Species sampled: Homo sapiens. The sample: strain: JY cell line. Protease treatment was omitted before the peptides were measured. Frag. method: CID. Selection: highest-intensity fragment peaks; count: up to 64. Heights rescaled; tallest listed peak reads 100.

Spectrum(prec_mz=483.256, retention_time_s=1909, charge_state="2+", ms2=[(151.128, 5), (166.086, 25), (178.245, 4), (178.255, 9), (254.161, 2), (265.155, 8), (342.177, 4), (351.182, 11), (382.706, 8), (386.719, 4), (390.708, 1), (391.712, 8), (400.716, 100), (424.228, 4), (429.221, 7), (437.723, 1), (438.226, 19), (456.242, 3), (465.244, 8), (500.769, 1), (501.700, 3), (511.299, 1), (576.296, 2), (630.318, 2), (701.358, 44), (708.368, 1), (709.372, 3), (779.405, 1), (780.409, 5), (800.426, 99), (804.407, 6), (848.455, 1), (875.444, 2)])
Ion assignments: y1 +F (166.086), y2 +V (265.155), b2 +RP (254.161), b6 (630.318), b7 +A (701.358), b7++ (351.182), b8 +V (800.426), b8++ (400.716), b4-H2O (424.228), b7-H2O++ (342.177), b8-H2O++ (391.712)
Potential peptides:
#1 RPSTSTAVF (secure)
Calculated mass: 964.4978 Da; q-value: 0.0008; Source protein: Nucleoprotein TPR (TPR, P12270); Observed mass: 964.497 Da; Order not fixed by the main ion series: R1-P2, S3-T6